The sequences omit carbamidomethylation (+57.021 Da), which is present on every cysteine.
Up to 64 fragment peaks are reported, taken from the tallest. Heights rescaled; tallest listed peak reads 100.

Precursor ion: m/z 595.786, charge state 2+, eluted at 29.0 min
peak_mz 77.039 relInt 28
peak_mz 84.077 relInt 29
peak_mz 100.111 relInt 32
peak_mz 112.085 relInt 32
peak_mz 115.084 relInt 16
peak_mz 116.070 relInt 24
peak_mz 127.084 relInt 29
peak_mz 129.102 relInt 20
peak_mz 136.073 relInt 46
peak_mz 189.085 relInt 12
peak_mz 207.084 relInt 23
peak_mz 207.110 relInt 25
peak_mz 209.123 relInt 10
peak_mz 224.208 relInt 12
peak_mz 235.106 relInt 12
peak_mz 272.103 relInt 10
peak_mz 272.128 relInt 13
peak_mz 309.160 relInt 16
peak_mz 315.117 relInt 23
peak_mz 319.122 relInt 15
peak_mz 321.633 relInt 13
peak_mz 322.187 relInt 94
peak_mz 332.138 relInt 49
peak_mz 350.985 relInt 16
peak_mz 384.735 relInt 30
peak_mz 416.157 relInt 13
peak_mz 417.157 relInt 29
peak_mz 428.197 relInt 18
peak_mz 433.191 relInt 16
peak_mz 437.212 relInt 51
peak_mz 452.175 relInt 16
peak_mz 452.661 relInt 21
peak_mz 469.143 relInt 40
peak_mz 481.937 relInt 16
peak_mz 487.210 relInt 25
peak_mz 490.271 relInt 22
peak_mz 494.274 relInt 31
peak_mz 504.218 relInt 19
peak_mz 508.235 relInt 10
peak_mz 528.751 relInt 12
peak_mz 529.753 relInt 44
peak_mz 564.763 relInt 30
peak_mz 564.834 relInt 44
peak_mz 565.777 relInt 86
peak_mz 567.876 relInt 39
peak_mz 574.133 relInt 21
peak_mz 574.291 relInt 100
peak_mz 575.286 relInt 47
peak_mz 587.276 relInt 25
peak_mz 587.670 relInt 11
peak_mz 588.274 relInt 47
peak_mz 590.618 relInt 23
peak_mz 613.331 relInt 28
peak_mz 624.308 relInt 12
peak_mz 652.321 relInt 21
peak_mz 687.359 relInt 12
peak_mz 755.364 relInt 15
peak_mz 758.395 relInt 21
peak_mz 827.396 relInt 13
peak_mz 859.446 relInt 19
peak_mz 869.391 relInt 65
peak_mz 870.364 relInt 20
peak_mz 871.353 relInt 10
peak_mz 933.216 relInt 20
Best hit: (carb)-CKTAIHDFR
Match probability: 50%
Other contenders: CK(carb)TAIHDFR [40%]
The site of the modification is ambiguous.
Explained peaks under the best match: 309.160 (b5^2) | 315.117 (b2-17) | 322.187 (y2) | 332.138 (b2) | 416.157 (b3-17) | 433.191 (b3) | 437.212 (y3) | 494.274 (y8^2) | 504.218 (b4) | 587.276 (parent-17^2) | 687.359 (y5) | 758.395 (y6) | 859.446 (y7) | 869.391 (b7)

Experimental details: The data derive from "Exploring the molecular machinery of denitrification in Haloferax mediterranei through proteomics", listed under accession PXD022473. The biological material was derived from Haloferax mediterranei ATCC 33500. Experimental condition: strain: R-4 (ATCC 33500); material: membrane fraction (detergent micelles); genotype: wild type; treatment: anaerobic with 50 mM nitrate (denitrifying); time: 6 days anaerobic incubation; medium: 20% salt water with 0.5% yeast extract; extract: Triton X-100 solubilised membrane proteins; method: reversed-phase peptide LC, positive ESI QTOF, Auto MS/MS. The digest was prepared with trypsin. Fragmentation used: CID.